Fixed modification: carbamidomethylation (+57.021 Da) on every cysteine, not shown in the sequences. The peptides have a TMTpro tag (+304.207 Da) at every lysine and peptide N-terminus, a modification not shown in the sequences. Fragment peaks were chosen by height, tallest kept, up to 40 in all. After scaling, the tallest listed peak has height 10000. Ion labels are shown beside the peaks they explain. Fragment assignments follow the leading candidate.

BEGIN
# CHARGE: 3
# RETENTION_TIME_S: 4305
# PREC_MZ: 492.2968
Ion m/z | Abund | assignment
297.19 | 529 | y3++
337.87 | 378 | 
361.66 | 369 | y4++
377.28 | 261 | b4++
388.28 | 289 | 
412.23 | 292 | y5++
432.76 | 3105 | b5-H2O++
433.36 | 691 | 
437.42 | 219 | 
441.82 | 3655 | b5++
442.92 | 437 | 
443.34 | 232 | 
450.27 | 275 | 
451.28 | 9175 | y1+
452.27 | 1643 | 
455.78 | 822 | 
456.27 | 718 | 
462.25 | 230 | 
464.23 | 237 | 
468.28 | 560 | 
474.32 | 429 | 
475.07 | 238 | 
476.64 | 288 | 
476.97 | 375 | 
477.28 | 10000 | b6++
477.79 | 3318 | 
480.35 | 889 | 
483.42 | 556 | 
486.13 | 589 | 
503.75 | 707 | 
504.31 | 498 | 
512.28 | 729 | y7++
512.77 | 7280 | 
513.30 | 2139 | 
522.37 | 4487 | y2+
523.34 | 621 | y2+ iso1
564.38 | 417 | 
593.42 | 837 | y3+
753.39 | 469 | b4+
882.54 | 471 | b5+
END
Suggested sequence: FSLTEAAK (0.99)
Modified residues: only the fixed ones
Calculated monoisotopic mass: 1473.8688 Da
Cleavages seen: 6 of 7
Species: Streptomyces formicae

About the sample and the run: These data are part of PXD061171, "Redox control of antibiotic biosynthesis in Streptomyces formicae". Material from Streptomyces formicae was analysed. Experimental condition: material: whole-cell biomass; medium: SFM agar; time: 5 days growth. Peptides were produced with trypsin as the protease. Spectra from Orbitrap Eclipse, fragmentation method CID. Fragment m/z values are accurate only to about 0.5.